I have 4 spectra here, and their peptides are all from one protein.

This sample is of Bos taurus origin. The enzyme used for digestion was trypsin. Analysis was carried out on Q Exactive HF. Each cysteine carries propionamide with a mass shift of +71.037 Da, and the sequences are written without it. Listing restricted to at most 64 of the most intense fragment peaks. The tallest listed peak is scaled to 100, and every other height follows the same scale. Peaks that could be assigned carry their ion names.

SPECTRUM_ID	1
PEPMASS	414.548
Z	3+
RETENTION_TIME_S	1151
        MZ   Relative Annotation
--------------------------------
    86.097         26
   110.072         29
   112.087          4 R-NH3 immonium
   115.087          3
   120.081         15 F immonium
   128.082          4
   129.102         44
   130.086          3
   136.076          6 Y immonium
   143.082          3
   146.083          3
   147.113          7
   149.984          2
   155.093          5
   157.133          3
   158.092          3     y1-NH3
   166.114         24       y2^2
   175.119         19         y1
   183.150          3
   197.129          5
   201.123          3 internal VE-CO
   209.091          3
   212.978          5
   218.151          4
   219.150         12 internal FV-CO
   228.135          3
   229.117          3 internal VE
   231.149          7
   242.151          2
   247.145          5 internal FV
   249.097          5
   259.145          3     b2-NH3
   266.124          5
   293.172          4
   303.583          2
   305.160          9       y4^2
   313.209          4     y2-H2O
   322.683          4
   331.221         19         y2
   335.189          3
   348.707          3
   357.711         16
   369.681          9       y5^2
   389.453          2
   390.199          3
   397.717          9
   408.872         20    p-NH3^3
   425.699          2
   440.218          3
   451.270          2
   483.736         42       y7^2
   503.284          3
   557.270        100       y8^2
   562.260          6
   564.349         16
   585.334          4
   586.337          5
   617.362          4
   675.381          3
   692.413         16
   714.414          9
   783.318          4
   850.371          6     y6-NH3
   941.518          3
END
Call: KFVEEYDRR (99%)

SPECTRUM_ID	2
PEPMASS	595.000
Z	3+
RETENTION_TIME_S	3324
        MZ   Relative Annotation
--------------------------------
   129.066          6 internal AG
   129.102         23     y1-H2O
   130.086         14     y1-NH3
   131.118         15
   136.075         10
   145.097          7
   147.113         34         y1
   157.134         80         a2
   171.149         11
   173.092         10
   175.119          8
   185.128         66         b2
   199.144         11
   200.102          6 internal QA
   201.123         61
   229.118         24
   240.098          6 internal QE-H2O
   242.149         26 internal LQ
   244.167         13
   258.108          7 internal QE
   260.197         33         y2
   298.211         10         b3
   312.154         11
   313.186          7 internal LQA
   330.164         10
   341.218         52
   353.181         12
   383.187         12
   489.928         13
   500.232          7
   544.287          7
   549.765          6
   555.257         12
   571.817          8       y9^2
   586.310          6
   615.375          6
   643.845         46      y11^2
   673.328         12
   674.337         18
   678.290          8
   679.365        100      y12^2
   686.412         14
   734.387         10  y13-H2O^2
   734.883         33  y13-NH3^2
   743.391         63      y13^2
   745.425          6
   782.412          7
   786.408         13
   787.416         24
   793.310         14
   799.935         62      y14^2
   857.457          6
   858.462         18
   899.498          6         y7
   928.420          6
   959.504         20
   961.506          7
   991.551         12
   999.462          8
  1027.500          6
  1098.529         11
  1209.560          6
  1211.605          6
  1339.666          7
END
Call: ALLQAGSSRPWQEVLK (99%)
Apparently also in the isolation window: DLTALSNMPPK, charge 2, m/z 593.81; its peaks: b2 (229.118) | y2 (244.167) | b3 (330.164) | y3 (341.218) | y6 (673.328) | y8 (857.457)

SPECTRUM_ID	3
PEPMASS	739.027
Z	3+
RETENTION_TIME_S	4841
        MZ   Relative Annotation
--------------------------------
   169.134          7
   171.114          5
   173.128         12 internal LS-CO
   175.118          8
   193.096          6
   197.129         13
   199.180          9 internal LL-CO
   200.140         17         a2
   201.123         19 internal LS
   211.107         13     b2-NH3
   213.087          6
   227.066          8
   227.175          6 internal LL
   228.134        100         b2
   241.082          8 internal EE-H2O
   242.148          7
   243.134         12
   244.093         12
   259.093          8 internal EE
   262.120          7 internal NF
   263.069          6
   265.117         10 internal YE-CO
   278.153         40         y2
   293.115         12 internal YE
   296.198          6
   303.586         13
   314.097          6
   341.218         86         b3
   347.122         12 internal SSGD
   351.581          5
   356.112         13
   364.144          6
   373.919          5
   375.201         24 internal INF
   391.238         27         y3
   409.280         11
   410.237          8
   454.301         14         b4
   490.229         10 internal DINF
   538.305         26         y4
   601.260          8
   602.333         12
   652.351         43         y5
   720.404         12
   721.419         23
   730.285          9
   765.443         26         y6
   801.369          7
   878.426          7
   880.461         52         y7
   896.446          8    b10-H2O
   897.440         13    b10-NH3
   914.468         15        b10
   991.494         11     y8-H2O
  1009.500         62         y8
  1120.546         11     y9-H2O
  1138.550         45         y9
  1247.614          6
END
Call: INLLSSGDGGYEEDINFLMK (99%)

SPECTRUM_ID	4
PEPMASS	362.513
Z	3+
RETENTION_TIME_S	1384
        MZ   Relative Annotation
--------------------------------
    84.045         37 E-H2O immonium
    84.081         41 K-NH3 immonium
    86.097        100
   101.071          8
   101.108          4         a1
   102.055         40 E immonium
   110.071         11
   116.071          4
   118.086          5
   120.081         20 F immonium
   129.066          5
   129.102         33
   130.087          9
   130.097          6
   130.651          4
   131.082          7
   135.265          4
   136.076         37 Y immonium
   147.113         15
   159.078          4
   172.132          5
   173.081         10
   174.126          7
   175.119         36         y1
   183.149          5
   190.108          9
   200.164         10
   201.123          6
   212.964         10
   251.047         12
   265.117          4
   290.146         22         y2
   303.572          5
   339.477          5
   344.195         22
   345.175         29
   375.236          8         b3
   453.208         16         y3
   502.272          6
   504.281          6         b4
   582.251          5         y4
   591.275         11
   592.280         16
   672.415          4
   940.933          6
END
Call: KFVEEYDR (99%)

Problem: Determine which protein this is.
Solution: Angiotensin-converting enzyme (ACE, P12820).

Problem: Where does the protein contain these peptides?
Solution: ALLQAGSSRPWQEVLK (571-586), KFVEEYDR (651-658), KFVEEYDRR (651-659), INLLSSGDGGYEEDINFLMK (1035-1054).

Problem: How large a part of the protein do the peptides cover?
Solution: They cover 45 of 1306 residues (3%).